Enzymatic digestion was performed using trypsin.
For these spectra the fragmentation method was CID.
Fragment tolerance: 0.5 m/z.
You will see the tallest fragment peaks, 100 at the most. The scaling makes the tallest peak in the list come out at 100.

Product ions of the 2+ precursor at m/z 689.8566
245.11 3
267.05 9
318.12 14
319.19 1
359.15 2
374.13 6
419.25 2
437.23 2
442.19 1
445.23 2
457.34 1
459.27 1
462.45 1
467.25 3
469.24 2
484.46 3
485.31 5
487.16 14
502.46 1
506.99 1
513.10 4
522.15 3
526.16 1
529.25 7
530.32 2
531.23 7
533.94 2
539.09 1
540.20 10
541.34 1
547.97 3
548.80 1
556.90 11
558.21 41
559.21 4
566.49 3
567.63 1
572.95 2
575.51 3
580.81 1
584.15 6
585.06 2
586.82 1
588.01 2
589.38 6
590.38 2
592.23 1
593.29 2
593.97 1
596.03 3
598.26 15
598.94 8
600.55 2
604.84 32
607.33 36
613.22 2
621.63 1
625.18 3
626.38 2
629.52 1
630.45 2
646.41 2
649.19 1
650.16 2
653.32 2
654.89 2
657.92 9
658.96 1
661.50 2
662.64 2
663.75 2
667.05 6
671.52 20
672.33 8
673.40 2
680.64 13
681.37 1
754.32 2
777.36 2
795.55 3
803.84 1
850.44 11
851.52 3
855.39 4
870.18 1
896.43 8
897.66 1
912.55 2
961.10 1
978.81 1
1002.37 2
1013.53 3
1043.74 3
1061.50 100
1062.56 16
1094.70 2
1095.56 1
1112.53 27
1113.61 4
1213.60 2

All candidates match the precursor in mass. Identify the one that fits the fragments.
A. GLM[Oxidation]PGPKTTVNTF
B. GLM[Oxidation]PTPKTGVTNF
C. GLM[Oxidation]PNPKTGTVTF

Best fit: C
Looking at matched b and y ions, we get 11 for A, 8 for B and 20 for C.

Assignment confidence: 99%
What each peak is:
1061.50  y10+
607.33  b12++
604.84  y11++
1112.53  b11+
1062.56  y10+ isotope
598.26  a6+ or b12-H2O++
318.12  b3+
680.64  parent-H2O++
850.44  y8+
556.90  b11++
267.05  y2+
529.25  b5+
531.23  y10++
1113.61  b11+ isotope
855.39  b8+
851.52  y8+ isotope
1013.53  b10+
467.25  y4+
754.32  b7+
661.50  y12++
1213.60  b12+
530.32  b5+ isotope